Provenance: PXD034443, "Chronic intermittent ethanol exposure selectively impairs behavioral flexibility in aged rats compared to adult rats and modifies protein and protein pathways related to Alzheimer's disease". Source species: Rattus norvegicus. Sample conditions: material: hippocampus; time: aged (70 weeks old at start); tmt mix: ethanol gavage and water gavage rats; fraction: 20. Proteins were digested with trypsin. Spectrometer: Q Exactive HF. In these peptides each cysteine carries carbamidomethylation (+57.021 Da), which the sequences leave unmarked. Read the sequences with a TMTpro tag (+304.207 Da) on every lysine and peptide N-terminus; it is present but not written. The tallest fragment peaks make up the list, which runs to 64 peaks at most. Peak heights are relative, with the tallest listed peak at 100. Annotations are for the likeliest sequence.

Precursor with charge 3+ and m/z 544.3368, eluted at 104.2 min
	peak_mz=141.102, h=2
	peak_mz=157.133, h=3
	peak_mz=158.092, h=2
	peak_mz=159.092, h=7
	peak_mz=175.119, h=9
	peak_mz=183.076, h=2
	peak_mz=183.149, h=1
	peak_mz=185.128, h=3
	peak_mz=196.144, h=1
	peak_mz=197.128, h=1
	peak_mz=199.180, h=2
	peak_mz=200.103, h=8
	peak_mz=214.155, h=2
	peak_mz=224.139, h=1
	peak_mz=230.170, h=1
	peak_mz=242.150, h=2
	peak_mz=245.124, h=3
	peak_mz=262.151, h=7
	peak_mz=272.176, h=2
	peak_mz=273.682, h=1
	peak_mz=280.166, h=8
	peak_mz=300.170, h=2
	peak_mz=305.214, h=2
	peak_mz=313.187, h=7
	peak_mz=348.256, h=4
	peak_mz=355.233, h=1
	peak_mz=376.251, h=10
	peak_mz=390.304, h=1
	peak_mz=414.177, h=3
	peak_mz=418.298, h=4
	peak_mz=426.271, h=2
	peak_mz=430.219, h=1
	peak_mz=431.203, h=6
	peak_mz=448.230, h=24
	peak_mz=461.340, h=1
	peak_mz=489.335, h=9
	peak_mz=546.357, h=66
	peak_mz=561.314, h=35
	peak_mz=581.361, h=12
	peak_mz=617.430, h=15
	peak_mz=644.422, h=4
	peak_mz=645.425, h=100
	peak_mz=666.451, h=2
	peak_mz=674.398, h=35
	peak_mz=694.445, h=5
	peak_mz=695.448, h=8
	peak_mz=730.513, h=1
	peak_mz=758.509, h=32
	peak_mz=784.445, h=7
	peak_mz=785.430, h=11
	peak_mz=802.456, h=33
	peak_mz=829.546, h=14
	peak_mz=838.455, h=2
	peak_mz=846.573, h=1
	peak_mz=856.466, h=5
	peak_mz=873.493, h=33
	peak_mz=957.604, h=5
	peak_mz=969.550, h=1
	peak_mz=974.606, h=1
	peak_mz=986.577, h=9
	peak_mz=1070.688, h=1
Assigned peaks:
175.119: y1+ +R
262.151: y2+ +S
448.230: y3+ +W
561.314: y4+ +I
674.398: y5+ +L
802.456: y6+ +Q
873.493: y7+ +A
986.577: y8+ +L
376.251: b1+ +A
489.335: b2+ +L
546.357: b3+ +G
645.425: b4+ +V
758.509: b5+ +L
829.546: b6+ +A
957.604: b7+ +Q
1070.688: b8+ +L
158.092: y1-NH3+
245.124: y2-NH3+
430.219: y3-H2O+
431.203: y3-NH3+
784.445: y6-H2O+
785.430: y6-NH3+
856.466: y7-NH3+
969.550: y8-NH3+
348.256: a1+
461.340: a2+
617.430: a4+
730.513: a5+
157.133: int. LA-CO
185.128: int. LA
200.103: int. AQ
214.155: int. QL-CO
242.150: int. QL
272.176: int. IW-CO
300.170: int. IW
313.187: int. LAQ
355.233: int. QLI
426.271: int. LAQL
159.092: W immonium
305.214: whole tag
ID: ALGVLAQLIWSR, 99%
Modified residues: only the fixed ones; Chemical formula: C70[13C]7H128N18[15N]2O18; Theoretical neutral mass: 1629.9891 Da; Matched intensity: 89%; Cleavages seen: 11 of 11; Observed mass: 1629.989 Da; Order not fixed by the main ion series: none